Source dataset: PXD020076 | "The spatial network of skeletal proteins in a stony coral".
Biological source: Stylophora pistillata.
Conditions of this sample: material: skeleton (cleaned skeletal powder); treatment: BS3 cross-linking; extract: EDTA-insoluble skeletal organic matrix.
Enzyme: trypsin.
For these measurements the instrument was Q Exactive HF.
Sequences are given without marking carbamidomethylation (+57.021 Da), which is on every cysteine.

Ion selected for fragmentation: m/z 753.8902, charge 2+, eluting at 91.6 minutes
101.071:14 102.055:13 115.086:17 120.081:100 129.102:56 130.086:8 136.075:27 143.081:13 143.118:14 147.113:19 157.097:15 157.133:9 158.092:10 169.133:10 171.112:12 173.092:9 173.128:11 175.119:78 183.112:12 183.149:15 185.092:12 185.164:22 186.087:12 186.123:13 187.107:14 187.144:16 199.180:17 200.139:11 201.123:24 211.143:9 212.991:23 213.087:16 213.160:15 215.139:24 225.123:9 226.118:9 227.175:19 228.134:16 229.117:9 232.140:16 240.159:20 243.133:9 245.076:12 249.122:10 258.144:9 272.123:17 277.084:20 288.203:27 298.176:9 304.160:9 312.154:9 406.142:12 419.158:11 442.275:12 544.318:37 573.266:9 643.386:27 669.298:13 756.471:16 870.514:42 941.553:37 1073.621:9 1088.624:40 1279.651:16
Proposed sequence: AAEM[Oxidation]FANLVQQLR
How sure: 99%
Elemental formula: C65H107N19O20S; Monoisotopic mass: 1505.7660 Da; Mass error: -0.1 ppm; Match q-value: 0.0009; Measured neutral mass: 1505.766 Da; Residues whose order the peaks leave open: none
Peak identities:
101.071 14 Q immonium
102.055 13 E immonium
115.086 17 a2
120.081 100 F immonium
129.102 56 unassigned
130.086 8 unassigned
136.075 27 unassigned
143.081 13 b2
143.118 14 unassigned
147.113 19 unassigned
157.097 15 unassigned
157.133 9 unassigned
158.092 10 y1-17
169.133 10 unassigned
171.112 12 unassigned
173.092 9 unassigned
173.128 11 unassigned
175.119 78 y1
183.112 12 unassigned
183.149 15 unassigned
185.092 12 unassigned
185.164 22 unassigned
186.087 12 unassigned
186.123 13 unassigned
187.107 14 unassigned
187.144 16 unassigned
199.180 17 unassigned
200.139 11 unassigned
201.123 24 unassigned
211.143 9 unassigned
212.991 23 unassigned
213.087 16 unassigned
213.160 15 unassigned
215.139 24 unassigned
225.123 9 unassigned
226.118 9 unassigned
227.175 19 unassigned
228.134 16 unassigned
229.117 9 unassigned
232.140 16 unassigned
240.159 20 unassigned
243.133 9 unassigned
245.076 12 unassigned
249.122 10 unassigned
258.144 9 unassigned
272.123 17 b3
277.084 20 unassigned
288.203 27 y2
298.176 9 unassigned
304.160 9 unassigned
312.154 9 unassigned
406.142 12 unassigned
419.158 11 b4
442.275 12 unassigned
544.318 37 y4
573.266 9 b6-64
643.386 27 y5
669.298 13 unassigned
756.471 16 y6
870.514 42 y7
941.553 37 y8
1073.621 9 unassigned
1088.624 40 y9
1279.651 16 unassigned